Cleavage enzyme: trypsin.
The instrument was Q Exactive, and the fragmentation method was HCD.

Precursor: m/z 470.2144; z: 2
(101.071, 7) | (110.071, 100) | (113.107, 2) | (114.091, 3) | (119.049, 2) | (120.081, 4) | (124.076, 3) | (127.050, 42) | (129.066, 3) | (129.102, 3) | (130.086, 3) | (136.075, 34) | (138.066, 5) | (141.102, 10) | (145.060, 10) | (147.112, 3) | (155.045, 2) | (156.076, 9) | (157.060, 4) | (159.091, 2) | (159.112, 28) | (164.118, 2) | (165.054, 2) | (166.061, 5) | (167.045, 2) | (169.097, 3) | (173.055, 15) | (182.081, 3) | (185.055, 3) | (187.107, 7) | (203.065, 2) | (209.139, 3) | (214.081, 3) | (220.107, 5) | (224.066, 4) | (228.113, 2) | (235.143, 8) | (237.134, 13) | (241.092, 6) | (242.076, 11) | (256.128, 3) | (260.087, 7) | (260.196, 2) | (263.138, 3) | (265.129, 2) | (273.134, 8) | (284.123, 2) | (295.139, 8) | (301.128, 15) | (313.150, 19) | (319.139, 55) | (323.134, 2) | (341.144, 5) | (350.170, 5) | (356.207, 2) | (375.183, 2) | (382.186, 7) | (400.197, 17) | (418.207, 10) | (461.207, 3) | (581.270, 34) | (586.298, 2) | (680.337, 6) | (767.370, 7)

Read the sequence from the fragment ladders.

The precursor ion (m/z 470.2144, charge 2+) has a neutral mass of 938.414 Da.

y series, read from the C-terminus, starting from water plus a proton (19.018):
y1 182.081: +163.063 = Y
y2 319.139: +137.058 = H
y3 418.207: +99.068 = V
y4 581.270: +163.063 = Y
y5 680.337: +99.067 = V
y6 767.370: +87.033 = S
What is left from the last y ion to MH+: 172.05 = tentatively D + G, order unknown

b ladder from the N-terminus, baseline proton = 1.007:
b2 173.055: +172.048 = tentatively D + G, order unknown
b3 260.087: +87.032 = S

What the steps support is <gap 172.048>SVYVHY; they leave the rest open.

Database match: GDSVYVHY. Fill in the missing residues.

- GD: calculated 172.048, observed 172.048
The whole peptide comes to 938.413 Da, against 938.414 measured.

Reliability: almost certain, 99%
Fragment matches: 110.071: imm H, 136.075: imm Y, 145.060: a2+, 155.045: b2-H2O+, 159.112: internal SV-CO, 169.097: internal SV-H2O, 173.055: b2+, 182.081: y1+, 185.055: internal DS-H2O, 187.107: internal SV, 203.065: internal DS, 209.139: internal VH-CO, 235.143: internal VY-CO, 237.134: internal VH, 242.076: b3-H2O+, 260.087: b3+, 263.138: internal VY, 301.128: y2-H2O+, 319.139: y2+, 341.144: b4-H2O+, 350.170: internal SVY, 375.183: y6-H2O++, 400.197: y3-H2O+, 418.207: y3+, 461.207: precursor-H2O++, 581.270: y4+, 680.337: y5+, 767.370: y6+